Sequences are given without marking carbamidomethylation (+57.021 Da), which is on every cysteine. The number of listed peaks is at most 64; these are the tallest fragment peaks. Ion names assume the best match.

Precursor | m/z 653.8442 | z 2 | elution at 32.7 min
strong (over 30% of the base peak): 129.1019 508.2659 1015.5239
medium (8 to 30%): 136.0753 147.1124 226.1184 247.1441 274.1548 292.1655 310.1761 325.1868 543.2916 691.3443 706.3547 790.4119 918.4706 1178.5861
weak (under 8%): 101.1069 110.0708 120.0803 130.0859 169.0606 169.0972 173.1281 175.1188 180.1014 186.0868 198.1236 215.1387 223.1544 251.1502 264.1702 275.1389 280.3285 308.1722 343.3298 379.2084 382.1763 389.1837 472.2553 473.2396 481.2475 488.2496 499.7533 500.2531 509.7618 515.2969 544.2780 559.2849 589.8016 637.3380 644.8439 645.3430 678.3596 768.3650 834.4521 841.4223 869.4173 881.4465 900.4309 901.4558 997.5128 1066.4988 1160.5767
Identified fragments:
147.1124	y(1) +K
310.1761	y(2) +Y
473.2396	y(3) +Y
544.2780	y(4) +A
691.3443	y(5) +F
790.4119	y(6) +V
918.4706	y(7) +Q
1015.5239	y(8) +P
508.2659	y(8)(2+)
1178.5861	y(9) +Y
589.8016	y(9)(2+)
292.1655	b(2) +KY
834.4521	b(7)
997.5128	b(8) +Y
1160.5767	b(9) +Y
129.1019	y(1)-18
130.0859	y(1)-17
499.7533	y(8)-17(2+)
274.1548	b(2)-18
275.1389	b(2)-17
500.2531	b(4)-17
101.1069	a(1)
264.1702	a(2)
644.8439	p-18(2+)
198.1236	internal PQ-28
226.1184	internal PQ
247.1441	internal VF
325.1868	internal PQV
382.1763	internal FAY
389.1837	internal YPQ
472.2553	internal PQVF
481.2475	internal VFAY
488.2496	internal YPQV
543.2916	internal PQVFA
706.3547	internal PQVFAY
120.0803	F immonium
136.0753	Y immonium
645.3430	p-18(2+) M+1
Best candidate: KYPQVFAYYK [firm, 99%]
Molecular formula: C66H91N13O15; Theoretical neutral mass: 1305.6758 Da; Error: -1.5 ppm; Matched intensity: 85%

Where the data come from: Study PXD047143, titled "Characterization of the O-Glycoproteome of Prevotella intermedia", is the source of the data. The sample comes from Prevotella intermedia ATCC 25611 = DSM 20706. The sample: strain: ATCC 25611. Proteolysis: trypsin. Mass spectrometer used: Orbitrap Fusion Lumos.